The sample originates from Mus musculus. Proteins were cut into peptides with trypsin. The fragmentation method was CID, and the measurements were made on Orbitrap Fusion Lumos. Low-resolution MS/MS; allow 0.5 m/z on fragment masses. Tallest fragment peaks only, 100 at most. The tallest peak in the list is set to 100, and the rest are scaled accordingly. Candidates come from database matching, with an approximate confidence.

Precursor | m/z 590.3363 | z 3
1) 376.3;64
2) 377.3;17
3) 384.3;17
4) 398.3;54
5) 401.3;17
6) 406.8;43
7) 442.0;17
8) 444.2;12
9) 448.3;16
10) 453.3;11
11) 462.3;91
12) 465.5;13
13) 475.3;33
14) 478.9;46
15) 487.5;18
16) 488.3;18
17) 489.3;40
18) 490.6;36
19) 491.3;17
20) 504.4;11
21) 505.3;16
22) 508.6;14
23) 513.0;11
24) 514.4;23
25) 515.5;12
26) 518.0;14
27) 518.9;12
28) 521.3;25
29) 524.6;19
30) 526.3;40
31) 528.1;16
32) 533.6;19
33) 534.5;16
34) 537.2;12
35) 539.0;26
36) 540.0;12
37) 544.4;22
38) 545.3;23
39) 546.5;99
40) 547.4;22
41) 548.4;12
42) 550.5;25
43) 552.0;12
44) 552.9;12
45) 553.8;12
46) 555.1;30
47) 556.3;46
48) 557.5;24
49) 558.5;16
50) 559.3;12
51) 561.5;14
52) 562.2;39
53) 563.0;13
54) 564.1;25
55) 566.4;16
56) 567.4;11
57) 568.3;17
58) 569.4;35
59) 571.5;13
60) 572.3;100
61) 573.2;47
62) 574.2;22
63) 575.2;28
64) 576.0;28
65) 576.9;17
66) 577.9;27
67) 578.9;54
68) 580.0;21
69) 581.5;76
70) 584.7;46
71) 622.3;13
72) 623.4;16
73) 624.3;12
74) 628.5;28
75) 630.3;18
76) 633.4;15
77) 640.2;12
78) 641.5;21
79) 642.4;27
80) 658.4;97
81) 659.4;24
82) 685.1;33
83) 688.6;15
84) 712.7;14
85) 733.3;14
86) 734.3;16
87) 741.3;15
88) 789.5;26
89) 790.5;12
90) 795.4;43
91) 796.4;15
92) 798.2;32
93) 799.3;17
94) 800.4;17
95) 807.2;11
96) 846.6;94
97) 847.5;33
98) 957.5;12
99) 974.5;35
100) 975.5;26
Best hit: [TMT6plex]-EEGIHQGFQLLLR - 0.99
Modifications: a TMT 6/10/11-plex tag on the N-terminus
Formula: C77[13C]4H130N21[15N]O22
Calculated mass: 1767.9835 Da
Precursor error: +2.0 ppm
Intensity explained: 33%
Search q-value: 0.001
Protein match: Leukocyte elastase inhibitor (Serpinb9, O08797)
Location: 63-75
Protein's organism: Mus musculus
Fragment ions:
| m/z | ion |
|---|---|
| 398.3 | b5^2 |
| 401.3 | y3 |
| 462.3 | b6^2 |
| 490.6 | b7^2 |
| 514.4 | y4 |
| 545.3 | b3 |
| 556.3 | y9^2 |
| 584.7 | p-18^3 |
| 628.5 | b9^2 |
| 641.5 | y11^2 |
| 642.4 | y5 |
| 658.4 | b4 |
| 659.4 | b4 M+1 |
| 685.1 | b10^2 |
| 789.5 | y6 |
| 790.5 | y6 M+1 |
| 795.4 | b5 |
| 796.4 | b5 M+1 |
| 798.2 | b12^2 |
| 846.6 | y7 |
| 847.5 | y7 M+1 |
| 974.5 | y8 |
| 975.5 | y8 M+1 |